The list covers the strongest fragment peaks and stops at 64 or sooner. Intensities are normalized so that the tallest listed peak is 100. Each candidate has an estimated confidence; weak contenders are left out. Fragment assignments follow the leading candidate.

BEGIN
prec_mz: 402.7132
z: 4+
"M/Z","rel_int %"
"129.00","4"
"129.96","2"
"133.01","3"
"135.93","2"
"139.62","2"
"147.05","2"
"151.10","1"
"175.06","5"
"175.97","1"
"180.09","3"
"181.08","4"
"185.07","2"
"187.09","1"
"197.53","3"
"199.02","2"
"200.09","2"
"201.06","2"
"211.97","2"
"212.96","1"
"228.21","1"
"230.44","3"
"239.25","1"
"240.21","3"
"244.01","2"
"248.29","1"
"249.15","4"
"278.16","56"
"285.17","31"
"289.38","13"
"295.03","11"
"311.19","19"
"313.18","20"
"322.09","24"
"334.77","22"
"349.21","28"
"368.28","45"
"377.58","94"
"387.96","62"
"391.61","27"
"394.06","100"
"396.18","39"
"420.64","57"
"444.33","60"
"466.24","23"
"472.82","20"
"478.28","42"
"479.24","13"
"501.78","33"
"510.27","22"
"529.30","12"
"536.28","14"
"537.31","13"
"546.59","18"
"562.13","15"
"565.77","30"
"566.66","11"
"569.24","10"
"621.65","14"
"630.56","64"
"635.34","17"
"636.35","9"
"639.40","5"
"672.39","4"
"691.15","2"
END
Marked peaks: 181.08 (y(1) +R(+6)), 349.21 (y(3) +AP), 175.06 (y(3)^2), 478.28 (y(4) +E), 289.38 (b(4)^2), 466.24 (b(7)^2 +PPC(cam)), 501.78 (b(8)^2 +A), 565.77 (b(9)^2 +Q), 630.56 (b(10)^2 +E), 420.64 (b(10)^3), 278.16 (y(2) or b(2)), 444.33 (y(11)^3 or b(11)^3), 479.24 (y(4) M+1)
Hits: {"R(+6)DHR(+6)PPC(cam)AQEAPR(+6)": 0.99}
Mods: a heavy SILAC label on R1, a heavy SILAC label on R4, carbamidomethylation on C7 and a heavy SILAC label on R13
Chemical formula: C46[13C]18H104N26O20S
Mass error: -0.5 ppm
Matched intensity: 37%
Species: Homo sapiens
Neutral mass: 1606.824 Da
Residues the ladder does not order: R1-R4, P5-C7, A11-P12

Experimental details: Source species: Homo sapiens. SILAC (light/medium/heavy) GFP-Trap IP, SDS-PAGE, ten gel slices, in-gel trypsin digestion, nanoLC on LTQ Orbitrap Elite, CID in ion trap. Experimental condition: strain: Flp-In T-REx 293; material: cells; time: 3 h induction. Digestion: trypsin. Measured on LTQ Orbitrap Elite. Fragment tolerance: 0.5 m/z.